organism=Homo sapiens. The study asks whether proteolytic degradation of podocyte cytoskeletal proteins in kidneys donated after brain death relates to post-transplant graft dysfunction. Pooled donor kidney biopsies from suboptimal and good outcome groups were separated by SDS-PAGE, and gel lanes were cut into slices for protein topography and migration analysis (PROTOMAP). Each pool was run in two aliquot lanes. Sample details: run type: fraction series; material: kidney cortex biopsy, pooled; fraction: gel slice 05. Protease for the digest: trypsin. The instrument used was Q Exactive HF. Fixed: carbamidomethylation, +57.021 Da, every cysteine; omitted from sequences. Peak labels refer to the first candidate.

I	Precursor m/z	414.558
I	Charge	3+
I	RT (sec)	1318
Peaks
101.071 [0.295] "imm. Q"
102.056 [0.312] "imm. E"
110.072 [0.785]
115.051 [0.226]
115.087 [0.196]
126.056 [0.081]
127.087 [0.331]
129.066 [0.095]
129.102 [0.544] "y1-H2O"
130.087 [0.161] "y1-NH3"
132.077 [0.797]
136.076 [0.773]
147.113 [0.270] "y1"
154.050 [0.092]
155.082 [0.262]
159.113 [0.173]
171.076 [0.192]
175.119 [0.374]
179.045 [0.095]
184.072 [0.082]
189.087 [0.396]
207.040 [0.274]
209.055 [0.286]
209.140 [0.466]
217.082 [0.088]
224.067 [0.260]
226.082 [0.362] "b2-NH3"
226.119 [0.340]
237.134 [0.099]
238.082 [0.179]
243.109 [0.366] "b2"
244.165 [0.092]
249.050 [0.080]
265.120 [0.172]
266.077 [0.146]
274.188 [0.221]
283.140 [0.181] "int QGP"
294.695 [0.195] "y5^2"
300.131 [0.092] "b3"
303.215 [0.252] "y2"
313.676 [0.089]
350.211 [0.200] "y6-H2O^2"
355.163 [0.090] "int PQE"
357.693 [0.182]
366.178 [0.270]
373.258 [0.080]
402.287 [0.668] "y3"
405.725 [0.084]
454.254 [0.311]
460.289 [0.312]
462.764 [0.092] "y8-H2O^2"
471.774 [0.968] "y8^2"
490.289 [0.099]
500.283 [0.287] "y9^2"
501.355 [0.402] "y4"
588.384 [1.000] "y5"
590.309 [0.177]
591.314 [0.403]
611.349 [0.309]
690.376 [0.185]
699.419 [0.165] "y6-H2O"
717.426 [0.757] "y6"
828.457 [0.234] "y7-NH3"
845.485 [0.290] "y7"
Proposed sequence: NQGPQESVVRK (99%)
PTMs: none; Elemental formula: C51H88N18O18; Intensity explained: 45%; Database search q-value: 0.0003; Protein match: Periplakin (PPL, O60437); Protein positions: 925-935; Stretches of unproven order: N1-Q2